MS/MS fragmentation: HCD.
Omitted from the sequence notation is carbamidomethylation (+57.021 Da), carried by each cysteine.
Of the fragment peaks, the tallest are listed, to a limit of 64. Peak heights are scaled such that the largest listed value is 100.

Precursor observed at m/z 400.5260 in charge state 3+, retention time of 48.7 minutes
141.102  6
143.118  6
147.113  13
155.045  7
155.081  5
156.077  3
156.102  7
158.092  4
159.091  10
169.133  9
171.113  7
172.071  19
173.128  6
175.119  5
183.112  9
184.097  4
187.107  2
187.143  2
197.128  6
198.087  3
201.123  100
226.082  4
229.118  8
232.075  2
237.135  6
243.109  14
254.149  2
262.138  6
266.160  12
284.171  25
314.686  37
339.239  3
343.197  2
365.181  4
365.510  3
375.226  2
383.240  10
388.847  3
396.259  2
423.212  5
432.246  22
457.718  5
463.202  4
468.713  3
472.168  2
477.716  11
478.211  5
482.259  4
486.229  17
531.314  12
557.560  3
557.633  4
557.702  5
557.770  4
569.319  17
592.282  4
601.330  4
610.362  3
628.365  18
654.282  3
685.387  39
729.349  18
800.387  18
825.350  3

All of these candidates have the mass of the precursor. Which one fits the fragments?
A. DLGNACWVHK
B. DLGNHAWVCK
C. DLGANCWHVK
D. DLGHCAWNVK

Answer: A

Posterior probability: 0.99
Fragment ions: 147.113 y1; 284.171 y2; 383.240 y3; 569.319 y4; 729.349 y5; 365.181 y5 2+; 800.387 y6; 457.718 y7 2+; 486.229 y8 2+; 229.118 b2; 266.160 y2-H2O; 477.716 y8-NH3 2+; 201.123 a2; 143.118 internal LG-CO; 171.113 internal LG; 172.071 internal GN; 232.075 internal AC; 237.135 internal VH; 243.109 internal GNA; 423.212 internal WVH; 159.091 imm(W)